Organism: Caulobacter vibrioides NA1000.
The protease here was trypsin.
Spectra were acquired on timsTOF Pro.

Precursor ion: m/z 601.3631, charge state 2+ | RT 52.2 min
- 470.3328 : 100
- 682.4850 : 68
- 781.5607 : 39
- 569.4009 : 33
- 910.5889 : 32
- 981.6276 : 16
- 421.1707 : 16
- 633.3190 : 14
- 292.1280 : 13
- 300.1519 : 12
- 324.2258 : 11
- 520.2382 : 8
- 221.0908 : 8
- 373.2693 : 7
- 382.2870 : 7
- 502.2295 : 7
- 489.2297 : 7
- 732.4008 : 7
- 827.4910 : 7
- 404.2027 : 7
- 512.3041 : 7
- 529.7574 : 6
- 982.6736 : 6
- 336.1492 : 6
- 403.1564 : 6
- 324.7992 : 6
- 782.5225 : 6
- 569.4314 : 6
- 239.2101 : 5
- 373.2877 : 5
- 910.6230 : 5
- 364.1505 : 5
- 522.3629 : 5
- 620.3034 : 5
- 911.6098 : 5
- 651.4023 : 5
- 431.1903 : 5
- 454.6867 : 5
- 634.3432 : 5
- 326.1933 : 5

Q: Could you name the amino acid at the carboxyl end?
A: K (lysine).

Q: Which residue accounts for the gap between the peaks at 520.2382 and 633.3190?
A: With a residue mass of 113.0841, leucine or isoleucine (L/I) matches the gap of 113.0808.

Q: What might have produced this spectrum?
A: GYAEVLVPLLK
Confidence in the match: 0.99

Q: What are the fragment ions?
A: 221.0908 = b2; 292.1280 = b3; 300.1519 = int. AEV; 324.2258 = int. PLL; 364.1505 = int. YAE; 373.2877 = y3; 403.1564 = b4-H2O; 421.1707 = b4; 470.3328 = y4; 502.2295 = b5-H2O; 520.2382 = b5; 569.4009 = y5; 633.3190 = b6; 682.4850 = y6; 732.4008 = b7; 781.5607 = y7; 910.5889 = y8; 981.6276 = y9

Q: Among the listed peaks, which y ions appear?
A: y3, y4, y5, y6, y7, y8 and y9.

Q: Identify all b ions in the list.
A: b2, b3, b4, b5, b6 and b7.

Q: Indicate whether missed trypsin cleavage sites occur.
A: Missed sites: 0.